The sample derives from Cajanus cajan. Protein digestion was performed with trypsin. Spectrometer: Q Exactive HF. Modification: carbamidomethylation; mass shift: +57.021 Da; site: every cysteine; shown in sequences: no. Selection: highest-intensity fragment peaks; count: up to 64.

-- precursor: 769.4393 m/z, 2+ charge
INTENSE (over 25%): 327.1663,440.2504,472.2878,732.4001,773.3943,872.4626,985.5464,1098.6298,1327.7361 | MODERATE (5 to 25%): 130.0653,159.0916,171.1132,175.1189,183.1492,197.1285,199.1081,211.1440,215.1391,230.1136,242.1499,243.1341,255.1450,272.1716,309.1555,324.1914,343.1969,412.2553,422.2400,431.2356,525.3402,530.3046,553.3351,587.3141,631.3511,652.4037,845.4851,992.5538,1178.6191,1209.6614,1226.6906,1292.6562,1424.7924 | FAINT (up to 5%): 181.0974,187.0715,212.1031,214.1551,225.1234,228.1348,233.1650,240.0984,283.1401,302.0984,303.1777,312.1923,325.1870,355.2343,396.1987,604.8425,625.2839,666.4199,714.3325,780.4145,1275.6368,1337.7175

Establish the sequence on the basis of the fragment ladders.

At charge 2+, a precursor m/z of 769.4393 gives a neutral mass of 1536.864 Da.

y series | from C-terminus | start H2O + H+ (19.018):
y1 175.1189: +156.1011 = R
y2 272.1716: +97.0527 = P
y4 472.2878: +200.1162 = tentatively L/I + S, or T + V, order unknown
y5 587.3141: +115.0263 = D
y6 773.3943: +186.0802 = W
y7 872.4626: +99.0683 = V
y8 985.5464: +113.0838 = L/I
y9 1098.6298: +113.0834 = L/I
y10 1226.6906: +128.0608 = Q
y11 1327.7361: +101.0455 = T
y12 1424.7924: +97.0563 = P
Delta (MH+ - last y): 113.08 = L/I

The b ions, taken from the N-terminus, build up from a proton (1.007):
b2 211.1440: +210.1367 = tentatively L/I + P, order unknown
b3 312.1923: +101.0483 = T
b4 440.2504: +128.0581 = Q
b5 553.3351: +113.0847 = L/I
b6 666.4199: +113.0848 = L/I

Reading, N- to C-terminus: LPTQLLVWD{200.1162}PR (unresolved stretches are given as masses). Mass does not tell L from I, so L stands for either.

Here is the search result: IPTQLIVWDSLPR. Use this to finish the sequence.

200.1162 = SL (calculated 200.116)
The whole peptide comes to 1536.866 Da, against 1536.864 measured.

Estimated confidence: 0.99
Assignments: immonium W = 159.0916, internal PT-CO = 171.1132, y1 = 175.1189, internal PT-H2O = 181.0974, a2 = 183.1492, internal PT = 199.1081, b2 = 211.1440, internal TQ-H2O = 212.1031, internal QL-CO = 214.1551, internal TQ = 230.1136, internal QL = 242.1499, y2-NH3 = 255.1450, y2 = 272.1716, internal PTQ-H2O = 309.1555, b3 = 312.1923, internal TQL-H2O = 325.1870, internal PTQ = 327.1663, internal TQL = 343.1969, internal QLI = 355.2343, a4 = 412.2553, b4-H2O = 422.2400, b4 = 440.2504, y4 = 472.2878, a5 = 525.3402, b5 = 553.3351, y5 = 587.3141, y10-H2O^2 = 604.8425, internal PTQLIV = 652.4037, b6 = 666.4199, y6 = 773.3943, y7 = 872.4626, y8 = 985.5464, y9 = 1098.6298, y10-NH3 = 1209.6614, y10 = 1226.6906, y11 = 1327.7361, y12 = 1424.7924